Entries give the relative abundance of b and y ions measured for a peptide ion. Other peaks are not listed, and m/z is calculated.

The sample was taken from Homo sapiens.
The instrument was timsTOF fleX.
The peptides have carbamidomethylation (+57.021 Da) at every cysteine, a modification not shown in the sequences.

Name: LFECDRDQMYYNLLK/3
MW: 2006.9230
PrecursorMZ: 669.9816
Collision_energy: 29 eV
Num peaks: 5
874.393 47 y13^2
874.874 100 b13^2
947.927 79 y14^2
1064.447 72 b8
1195.487 36 b9

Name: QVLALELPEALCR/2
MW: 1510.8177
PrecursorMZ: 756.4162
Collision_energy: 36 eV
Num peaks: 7
648.313 16 y5
745.366 20 y6
858.450 12 y7
864.519 14 b8
987.493 100 y8
1100.577 23 y9
1171.614 45 y10

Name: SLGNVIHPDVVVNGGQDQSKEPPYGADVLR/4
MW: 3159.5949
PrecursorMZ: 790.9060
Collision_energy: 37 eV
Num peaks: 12
851.923 75 y15^2
880.434 64 y16^2
890.473 84 y8
908.945 62 y17^2
933.479 59 b9
965.966 100 y18^2
987.526 67 y9
1015.500 89 y19^2
1032.547 61 b10
1065.035 37 y20^2
1087.545 59 b21^2
1131.616 50 b11

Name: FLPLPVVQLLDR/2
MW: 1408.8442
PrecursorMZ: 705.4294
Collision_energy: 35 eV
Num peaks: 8
743.441 1 y6
842.509 1 y7
894.545 1 b8
939.562 100 y8
1007.629 1 b9
1052.646 5 y9
1120.713 1 b10
1149.699 2 y10

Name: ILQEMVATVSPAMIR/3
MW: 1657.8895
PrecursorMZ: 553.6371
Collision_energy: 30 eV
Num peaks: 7
773.410 23 y14^2
773.434 54 y7
874.482 71 y8
886.470 45 b8
945.519 41 y9
985.539 36 b9
1044.587 100 y10

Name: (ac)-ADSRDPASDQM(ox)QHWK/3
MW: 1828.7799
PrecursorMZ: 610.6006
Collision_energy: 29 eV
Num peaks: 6
801.360 55 y13^2
842.344 75 b14^2
957.391 22 b9
988.431 49 y7
1075.463 20 y8
1085.449 100 b10

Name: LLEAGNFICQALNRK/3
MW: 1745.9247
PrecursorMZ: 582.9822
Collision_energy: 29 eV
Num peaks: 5
760.886 100 y13^2
817.428 96 y14^2
889.467 20 y7
1002.551 89 y8
1149.620 77 y9

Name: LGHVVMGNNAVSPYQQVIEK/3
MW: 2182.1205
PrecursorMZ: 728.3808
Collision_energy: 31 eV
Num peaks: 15
745.386 33 y13^2
808.413 25 b8
848.417 17 b16^2
907.488 8 y7
922.456 13 b9
954.493 30 b18^2
993.493 31 b10
1004.541 100 y8
1007.015 47 y18^2
1019.015 8 b19^2
1035.526 17 y19^2
1091.573 64 y9
1092.562 32 b11
1179.594 15 b12
1190.642 32 y10